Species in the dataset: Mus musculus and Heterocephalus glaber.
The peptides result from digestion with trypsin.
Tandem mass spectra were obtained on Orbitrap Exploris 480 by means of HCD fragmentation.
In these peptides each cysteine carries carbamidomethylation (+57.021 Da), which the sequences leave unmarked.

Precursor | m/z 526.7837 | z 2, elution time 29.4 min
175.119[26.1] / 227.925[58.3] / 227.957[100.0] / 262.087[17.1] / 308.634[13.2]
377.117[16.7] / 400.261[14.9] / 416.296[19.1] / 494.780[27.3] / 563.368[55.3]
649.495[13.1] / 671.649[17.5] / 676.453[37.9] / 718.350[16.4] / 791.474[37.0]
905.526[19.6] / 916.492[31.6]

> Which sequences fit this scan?
M[Oxidation]NDLFLKR
Reliability: 99%
Also possible: none

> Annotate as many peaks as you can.
175.119 [y1]; 262.087 [b2]; 377.117 [b3]; 416.296 [y3]; 563.368 [y4]; 676.453 [y5]; 791.474 [y6]; 905.526 [y7]

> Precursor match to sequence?
m/z (calc) = 526.7815; error = +4.2 ppm.

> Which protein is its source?
Leucine-rich PPR motif-containing protein, mitochondrial (LRPPRC, A0A0P6J7E1, Heterocephalus glaber), residues 1351 to 1358; the same sequence is also encoded elsewhere (other genes: 1).

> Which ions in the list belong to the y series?
y1, y3, y4, y5, y6 and y7.